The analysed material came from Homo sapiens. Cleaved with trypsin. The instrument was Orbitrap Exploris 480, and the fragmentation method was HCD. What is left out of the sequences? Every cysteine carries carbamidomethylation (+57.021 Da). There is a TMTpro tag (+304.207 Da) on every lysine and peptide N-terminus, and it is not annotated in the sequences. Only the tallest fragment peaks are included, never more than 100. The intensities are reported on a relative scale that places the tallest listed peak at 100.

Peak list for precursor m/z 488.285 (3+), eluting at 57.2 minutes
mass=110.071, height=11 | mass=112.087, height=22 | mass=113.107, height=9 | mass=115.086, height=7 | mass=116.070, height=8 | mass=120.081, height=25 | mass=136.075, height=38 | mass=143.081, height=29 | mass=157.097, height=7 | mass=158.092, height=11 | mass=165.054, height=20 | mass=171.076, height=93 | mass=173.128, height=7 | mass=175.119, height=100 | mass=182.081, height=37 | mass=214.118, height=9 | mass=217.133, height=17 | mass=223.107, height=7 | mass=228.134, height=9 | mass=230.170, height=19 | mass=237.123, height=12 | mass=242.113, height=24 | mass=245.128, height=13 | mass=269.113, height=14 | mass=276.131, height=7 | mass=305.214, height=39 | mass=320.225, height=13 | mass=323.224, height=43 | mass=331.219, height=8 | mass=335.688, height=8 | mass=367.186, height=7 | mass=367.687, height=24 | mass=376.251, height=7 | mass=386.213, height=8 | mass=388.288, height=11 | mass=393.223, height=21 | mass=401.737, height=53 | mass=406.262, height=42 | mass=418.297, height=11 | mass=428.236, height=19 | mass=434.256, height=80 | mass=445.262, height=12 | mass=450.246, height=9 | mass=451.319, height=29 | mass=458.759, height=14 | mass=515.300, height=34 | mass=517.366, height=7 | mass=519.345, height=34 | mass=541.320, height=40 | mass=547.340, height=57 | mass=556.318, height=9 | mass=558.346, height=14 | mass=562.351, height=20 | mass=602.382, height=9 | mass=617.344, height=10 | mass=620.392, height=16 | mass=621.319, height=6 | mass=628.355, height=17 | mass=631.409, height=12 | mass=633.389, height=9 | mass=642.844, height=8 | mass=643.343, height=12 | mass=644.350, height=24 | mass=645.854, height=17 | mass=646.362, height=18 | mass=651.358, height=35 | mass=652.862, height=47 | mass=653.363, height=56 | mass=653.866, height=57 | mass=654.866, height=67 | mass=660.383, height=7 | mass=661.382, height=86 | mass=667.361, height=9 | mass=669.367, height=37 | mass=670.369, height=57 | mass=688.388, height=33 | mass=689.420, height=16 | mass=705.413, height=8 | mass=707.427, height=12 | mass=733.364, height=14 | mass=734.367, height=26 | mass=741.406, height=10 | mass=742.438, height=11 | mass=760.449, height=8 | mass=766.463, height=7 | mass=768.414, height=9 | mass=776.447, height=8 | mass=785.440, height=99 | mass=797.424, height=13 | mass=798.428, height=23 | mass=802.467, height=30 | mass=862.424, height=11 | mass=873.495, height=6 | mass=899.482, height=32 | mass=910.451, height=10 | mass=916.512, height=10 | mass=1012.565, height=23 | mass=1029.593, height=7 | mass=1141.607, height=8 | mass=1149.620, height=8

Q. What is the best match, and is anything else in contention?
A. ELNPFINRR
Confidence in the match: secure

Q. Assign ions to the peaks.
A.
- 112.09: imm R-NH3
- 120.08: imm F
- 158.09: y1-NH3
- 175.12: y1
- 217.13: PF-CO internal
- 228.13: LN internal
- 245.13: PF internal
- 305.21: intact tag
- 331.22: y2
- 393.22: y6-NH3++
- 401.74: y6++
- 406.26: a1
- 428.24: y3-NH3
- 434.26: b1
- 445.26: y3
- 450.25: y7-NH3++
- 458.76: y7++
- 515.30: y8++
- 519.35: a2
- 541.32: y4-NH3
- 547.34: b2
- 558.35: y4
- 628.36: PFINR internal
- 633.39: a3
- 644.35: b3-NH3
- 661.38: b3
- 688.39: y5-NH3
- 705.41: y5
- 741.41: b4-NH3
- 785.44: y6-NH3
- 802.47: y6
- 899.48: y7-NH3
- 916.51: y7
- 1012.57: y8-NH3
- 1029.59: y8